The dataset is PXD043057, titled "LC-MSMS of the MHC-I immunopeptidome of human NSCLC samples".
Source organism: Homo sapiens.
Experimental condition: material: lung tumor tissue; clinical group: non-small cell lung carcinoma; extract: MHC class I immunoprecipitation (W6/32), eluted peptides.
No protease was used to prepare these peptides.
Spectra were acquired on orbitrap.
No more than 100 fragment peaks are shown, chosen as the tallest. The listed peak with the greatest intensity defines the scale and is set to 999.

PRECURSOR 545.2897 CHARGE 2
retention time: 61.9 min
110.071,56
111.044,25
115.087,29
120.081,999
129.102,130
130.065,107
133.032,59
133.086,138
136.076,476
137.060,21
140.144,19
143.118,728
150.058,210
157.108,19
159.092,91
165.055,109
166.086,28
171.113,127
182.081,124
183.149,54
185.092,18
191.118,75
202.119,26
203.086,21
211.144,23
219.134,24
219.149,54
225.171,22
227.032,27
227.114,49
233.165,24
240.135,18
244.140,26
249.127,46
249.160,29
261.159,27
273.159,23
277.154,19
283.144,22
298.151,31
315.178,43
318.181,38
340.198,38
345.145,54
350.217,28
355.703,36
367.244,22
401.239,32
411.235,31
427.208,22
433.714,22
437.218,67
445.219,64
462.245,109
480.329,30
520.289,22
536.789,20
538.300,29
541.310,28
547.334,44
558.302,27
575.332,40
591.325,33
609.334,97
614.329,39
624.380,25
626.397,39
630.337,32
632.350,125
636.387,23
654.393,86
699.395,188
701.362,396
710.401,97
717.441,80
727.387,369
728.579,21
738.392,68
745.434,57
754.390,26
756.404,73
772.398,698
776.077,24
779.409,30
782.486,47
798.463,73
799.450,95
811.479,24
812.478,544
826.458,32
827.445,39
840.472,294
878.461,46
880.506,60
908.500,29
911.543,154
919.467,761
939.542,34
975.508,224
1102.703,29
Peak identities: 182.081 is y1 +Y; 345.145 is y2 +Y; 614.329 is y4 +RL; 701.362 is y5 +S; 772.398 is y6 +A; 919.467 is y7 +F; 171.113 is b2 +GI; 318.181 is b3 +F; 632.350 is b6 +ASR; 745.434 is b7 +L; 908.500 is b8 +Y; 754.390 is y6-18; 143.118 is a2; 717.441 is a7; 880.506 is a8; 233.165 is int. IF-28; 244.140 is int. SR; 249.160 is int. LY-28; 261.159 is int. IF; 277.154 is int. LY; 315.178 is int. ASR; 462.245 is int. FASR; 520.289 is int. SRLY; 120.081 is F immonium; 136.076 is Y immonium
Proposed peptide: GIFASRLYY 99%
Chemical formula: C53H76N12O13 | Monoisotopic mass: 1088.5655 Da | Precursor mass error: -0.6 ppm | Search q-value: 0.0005 | Source protein: DNA dC->dU-editing enzyme APOBEC-3H (APOBEC3H, Q6NTF7) | Taxon: Homo sapiens | Neutral mass: 1088.565 Da | Order not fixed by the main ion series: G1-I2
Another precursor seems to contribute: IPLRSSWVM (2+, m/z 544.80): 150.058 is y1; 211.144 is b2; 249.127 is y2; 480.329 is b4; 654.393 is b6; 840.472 is b7; 878.461 is y7; 939.542 is b8; 975.508 is y8